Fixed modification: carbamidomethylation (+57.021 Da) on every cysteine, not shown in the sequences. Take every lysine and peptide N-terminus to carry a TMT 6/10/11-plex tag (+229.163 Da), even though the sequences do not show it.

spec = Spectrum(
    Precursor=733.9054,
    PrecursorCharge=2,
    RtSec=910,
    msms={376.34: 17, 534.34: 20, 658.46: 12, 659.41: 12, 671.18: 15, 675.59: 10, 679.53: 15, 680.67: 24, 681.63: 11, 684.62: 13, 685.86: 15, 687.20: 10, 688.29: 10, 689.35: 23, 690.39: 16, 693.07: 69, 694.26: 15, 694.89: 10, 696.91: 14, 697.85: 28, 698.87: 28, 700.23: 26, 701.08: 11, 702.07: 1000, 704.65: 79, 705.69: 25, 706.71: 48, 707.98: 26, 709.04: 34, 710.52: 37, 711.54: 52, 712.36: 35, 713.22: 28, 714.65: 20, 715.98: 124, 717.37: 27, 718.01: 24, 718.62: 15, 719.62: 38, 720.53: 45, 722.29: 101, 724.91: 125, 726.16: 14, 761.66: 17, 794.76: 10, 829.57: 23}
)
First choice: SANQM[+15.9949]GVSAK (confidence 90%)
PTMs: oxidation on M5 | Precursor error: -0.1 ppm | Bonds covered: 0 of 9 | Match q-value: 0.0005 | From protein: Mediator of RNA polymerase II transcription subunit 27 (MED27, Q6P2C8) | Species: Homo sapiens | Precursor neutral mass: 1465.796 Da
Labelled peaks: 724.91 precursor-H2O^2+

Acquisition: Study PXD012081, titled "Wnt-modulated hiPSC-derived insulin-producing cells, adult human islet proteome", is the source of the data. The biological source of the sample is Homo sapiens. Experimental condition: run type: fraction series; material: hiPSC-derived pancreatic endocrine cells and adult pancreatic islets (mixed in TMT pool); extract: basic pH reversed-phase peptide fraction. Proteins were proteolysed with trypsin. Instrument: Orbitrap Fusion (fragmentation by CID). Fragment masses are of low resolution, good to about 0.5 m/z.